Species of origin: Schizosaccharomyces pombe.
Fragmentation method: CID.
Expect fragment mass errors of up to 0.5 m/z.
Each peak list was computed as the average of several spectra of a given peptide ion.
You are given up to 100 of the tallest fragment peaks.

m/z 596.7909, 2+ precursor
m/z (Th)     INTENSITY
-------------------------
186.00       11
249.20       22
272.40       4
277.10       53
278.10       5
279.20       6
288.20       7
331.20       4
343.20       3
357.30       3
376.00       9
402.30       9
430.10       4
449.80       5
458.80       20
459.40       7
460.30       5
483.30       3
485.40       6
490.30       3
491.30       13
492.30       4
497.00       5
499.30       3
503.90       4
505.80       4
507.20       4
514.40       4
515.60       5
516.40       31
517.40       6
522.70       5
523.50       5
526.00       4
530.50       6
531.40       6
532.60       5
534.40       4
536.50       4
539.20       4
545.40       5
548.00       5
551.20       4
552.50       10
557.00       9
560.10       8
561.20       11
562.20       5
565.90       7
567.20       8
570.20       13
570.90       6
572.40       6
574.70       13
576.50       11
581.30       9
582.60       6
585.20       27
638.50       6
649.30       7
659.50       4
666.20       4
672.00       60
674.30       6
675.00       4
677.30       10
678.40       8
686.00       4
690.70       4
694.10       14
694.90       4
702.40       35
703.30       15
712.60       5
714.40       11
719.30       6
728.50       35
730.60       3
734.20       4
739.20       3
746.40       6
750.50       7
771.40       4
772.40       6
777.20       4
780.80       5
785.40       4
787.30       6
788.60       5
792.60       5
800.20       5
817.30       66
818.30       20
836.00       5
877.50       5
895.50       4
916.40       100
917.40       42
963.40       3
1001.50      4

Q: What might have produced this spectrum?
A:
#1 FEVDWNNLR [confident, 99%]

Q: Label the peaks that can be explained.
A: 249.20 [a2] | 277.10 [b2] | 288.20 [y2] | 376.00 [b3] | 402.30 [y3] | 458.80 [y7²⁺] | 491.30 [b4] | 492.30 [b4 13C] | 499.30 [y4-NH3] | 516.40 [y4] | 517.40 [y4 13C] | 677.30 [b5] | 702.40 [y5] | 703.30 [y5 13C] | 817.30 [y6] | 818.30 [y6 13C] | 916.40 [y7] | 917.40 [y7 13C] | 1001.50 [b8-NH3]

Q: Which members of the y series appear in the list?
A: y2, y3, y4, y5, y6 and y7.